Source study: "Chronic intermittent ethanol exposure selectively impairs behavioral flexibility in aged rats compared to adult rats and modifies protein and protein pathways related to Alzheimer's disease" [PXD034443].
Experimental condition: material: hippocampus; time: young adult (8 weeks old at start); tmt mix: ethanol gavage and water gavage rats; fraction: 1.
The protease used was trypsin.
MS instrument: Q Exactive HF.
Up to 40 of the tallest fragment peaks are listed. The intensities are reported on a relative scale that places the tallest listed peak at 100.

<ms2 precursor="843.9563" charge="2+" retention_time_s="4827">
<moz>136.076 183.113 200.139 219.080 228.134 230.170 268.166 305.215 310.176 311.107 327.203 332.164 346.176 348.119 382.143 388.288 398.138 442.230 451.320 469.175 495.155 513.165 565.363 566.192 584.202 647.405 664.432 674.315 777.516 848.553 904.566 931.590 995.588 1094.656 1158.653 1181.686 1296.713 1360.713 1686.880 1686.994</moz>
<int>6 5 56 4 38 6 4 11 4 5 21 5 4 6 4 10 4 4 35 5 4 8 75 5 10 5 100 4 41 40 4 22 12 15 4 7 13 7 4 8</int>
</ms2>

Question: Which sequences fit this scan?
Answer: NLVDSYM(ox)AIVNK(tmtpro)
How sure: 99%

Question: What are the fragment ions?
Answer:
* 664.432 = y3
* 565.363 = y2
* 200.139 = a2
* 777.516 = y4
* 848.553 = y5
* 228.134 = b2
* 451.320 = y1
* 931.590 = y6-CH4SO
* 327.203 = b3
* 1094.656 = y7-CH4SO
* 1296.713 = y9-CH4SO
* 995.588 = y6
* 305.215 = intact tag
* 513.165 = internal DSYM(ox)
* 1181.686 = y8-CH4SO
* 1360.713 = y9
* 136.076 = immonium Y
* 647.405 = y3-NH3
* 469.175 = internal SYM(ox)A
* 332.164 = internal M(ox)AI
* 311.107 = internal YM(ox)
* 442.230 = b4
* 219.080 = internal M(ox)A
* 382.143 = internal YM(ox)A
* 398.138 = internal SYM(ox)
* 1158.653 = y7
* 310.176 = b3-NH3
* 674.315 = b6-H2O

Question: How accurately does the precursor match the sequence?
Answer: Calculated m/z: 843.9564; error: -0.1 ppm.

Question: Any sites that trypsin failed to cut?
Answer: It has none.